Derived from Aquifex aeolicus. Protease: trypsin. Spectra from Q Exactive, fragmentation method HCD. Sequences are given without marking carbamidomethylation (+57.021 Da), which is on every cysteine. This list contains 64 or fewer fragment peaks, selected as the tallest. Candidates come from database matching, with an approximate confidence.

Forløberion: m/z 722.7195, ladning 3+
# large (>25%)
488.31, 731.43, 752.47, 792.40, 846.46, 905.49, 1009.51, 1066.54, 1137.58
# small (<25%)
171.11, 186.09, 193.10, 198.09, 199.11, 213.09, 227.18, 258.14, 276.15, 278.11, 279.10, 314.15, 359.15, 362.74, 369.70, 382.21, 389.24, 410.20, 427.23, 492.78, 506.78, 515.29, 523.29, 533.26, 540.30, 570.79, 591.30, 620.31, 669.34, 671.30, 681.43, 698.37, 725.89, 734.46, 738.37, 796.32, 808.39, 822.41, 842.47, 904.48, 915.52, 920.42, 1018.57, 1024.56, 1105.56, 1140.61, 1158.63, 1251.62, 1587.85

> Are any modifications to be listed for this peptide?
Negative.

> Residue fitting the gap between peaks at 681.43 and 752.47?
Difference 71.04, in line with alanine (A) (residue mass 71.04).

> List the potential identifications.
TPLKQIAYNAGYDGSVVLEK
Reliability: 99%

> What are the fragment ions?
171.11 a2, 186.09 NA internal, 199.11 b2, 258.14 y2-18, 276.15 y2, 278.11 YN internal, 279.10 YD internal, 359.15 DGSV internal, 389.24 y3, 488.31 y4, 506.78 b9-17^2, 515.29 b9^2, 681.43 b6, 731.43 y7, 734.46 b7-18, 752.47 b7, 846.46 y8, 915.52 b8, 1009.51 y9, 1066.54 y10, 1137.58 y11, 1140.61 b11-17, 1251.62 y12

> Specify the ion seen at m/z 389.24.
The peak at m/z 389.24 is y3: the last 3 residues (LEK), charge 1+.

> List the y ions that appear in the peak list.
y2, y3, y4, y7, y8, y9, y10, y11 and y12.

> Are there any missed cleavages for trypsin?
Missed sites: 1, after K4.

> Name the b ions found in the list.
b2, b6, b7, b8 and b9.